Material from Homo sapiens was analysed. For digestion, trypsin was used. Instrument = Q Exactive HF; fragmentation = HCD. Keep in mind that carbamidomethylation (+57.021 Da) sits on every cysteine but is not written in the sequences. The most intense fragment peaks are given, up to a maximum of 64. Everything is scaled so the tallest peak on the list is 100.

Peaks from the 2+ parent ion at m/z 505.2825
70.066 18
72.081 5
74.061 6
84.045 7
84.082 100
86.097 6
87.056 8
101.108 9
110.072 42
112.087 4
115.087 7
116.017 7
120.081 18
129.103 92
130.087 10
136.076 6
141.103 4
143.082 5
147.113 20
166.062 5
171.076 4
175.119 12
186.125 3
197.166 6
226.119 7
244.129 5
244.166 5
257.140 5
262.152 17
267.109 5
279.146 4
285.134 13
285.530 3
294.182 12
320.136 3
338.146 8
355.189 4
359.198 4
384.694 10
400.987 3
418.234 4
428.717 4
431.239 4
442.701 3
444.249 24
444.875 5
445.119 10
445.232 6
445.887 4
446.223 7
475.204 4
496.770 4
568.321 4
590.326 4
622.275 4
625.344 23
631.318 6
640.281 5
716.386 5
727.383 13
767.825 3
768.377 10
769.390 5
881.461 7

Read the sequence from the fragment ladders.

Neutral precursor mass: 1008.550 Da, from m/z 505.2825 at charge 2+.

y ladder from the C-terminus, baseline water + proton = 19.018:
y1 147.113: +128.095 = K
y2 294.182: +147.069 = F
y3 431.239: +137.057 = H
y5 631.318: +200.079 = a mass that would fit A + E
y6 768.377: +137.059 = H
y7 881.461: +113.084 = L/I
Going from the last y ion to the whole peptide (MH+): 128.10 = K

Partial sequence: KLH[200.079 Da]HFK. Any L could be I.

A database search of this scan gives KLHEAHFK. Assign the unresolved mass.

EA accounts for the 200.079 gap (calc. 200.080).
The whole peptide comes to 1008.550 Da, against 1008.550 measured.

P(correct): 0.99
Peak identities: imm(E-H2O) 84.045, imm(K-NH3) 84.082, imm(L/I) 86.097, a1 101.108, imm(H) 110.072, imm(F) 120.081, y1-H2O 129.103, y1-NH3 130.087, y1 147.113, y2 294.182, int. HEA-H2O 320.136, int. HEA 338.146, y6(2+) 384.694, y3 431.239, int. HEAH 475.204, precursor-NH3(2+) 496.770, y5 631.318, b6 716.386, y6 768.377, y7 881.461